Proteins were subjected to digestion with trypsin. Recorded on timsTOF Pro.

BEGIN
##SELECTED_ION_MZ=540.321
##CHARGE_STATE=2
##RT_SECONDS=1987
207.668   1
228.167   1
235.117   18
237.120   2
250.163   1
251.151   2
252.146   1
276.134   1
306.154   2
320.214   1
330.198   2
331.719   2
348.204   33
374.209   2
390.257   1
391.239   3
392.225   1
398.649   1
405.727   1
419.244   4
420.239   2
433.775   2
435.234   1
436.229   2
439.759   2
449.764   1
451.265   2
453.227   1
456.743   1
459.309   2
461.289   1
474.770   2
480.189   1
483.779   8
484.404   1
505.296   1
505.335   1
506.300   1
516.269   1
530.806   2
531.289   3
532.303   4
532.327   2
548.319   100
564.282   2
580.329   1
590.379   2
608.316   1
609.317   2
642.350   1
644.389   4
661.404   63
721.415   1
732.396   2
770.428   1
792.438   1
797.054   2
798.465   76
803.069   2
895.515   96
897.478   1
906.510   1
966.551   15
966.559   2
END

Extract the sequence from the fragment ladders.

The precursor ion at m/z 540.321 carries charge 2+, so its neutral mass is 1078.627 Da.

y series | from C-terminus | start H2O + H+ (19.018):
y 451.265: +432.247 = an unread stretch
y 548.319: +97.054 = P
y 661.404: +113.085 = L/I
y 798.465: +137.061 = H
y 895.515: +97.050 = P
y 966.551: +71.036 = A
Remaining mass between the last y ion and MH+: 113.08 = L/I

With a proton (1.007) as the starting point, the b ladder from the N-terminus reads:
b 419.244: +418.237 = an unread stretch
b 532.327: +113.083 = L/I
b 792.438: +260.111 = a gap that could be L/I + M(+15.99), or P + Y
Gap between the last b ion and the whole peptide (MH+, less water): 269.19 = a gap that could be L/I + R

The complement of y 451.265 lies 163.06 from b 792.438: Y

From these steps alone: LAPHLPY(269.19 Da). L stands for leucine or isoleucine, which have the same mass.

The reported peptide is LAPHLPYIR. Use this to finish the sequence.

IR accounts for the 269.19 gap (calc. 269.185).
Its calculated mass is 1078.629 Da, and the precursor gives 1078.627.

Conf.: 99%
Ions assigned:
ion	m/z
y4	548.32
y7	895.52
y6	798.47
y5	661.40
PHL internal	348.20
PH internal	235.12
y8	966.55
y8^2	483.78
b4	419.24
y4-NH3	531.29
HL internal	251.15
y3	451.27
LPY internal	374.21
b5	532.33
APH internal	306.15
b7	792.44
PHLPY internal	608.32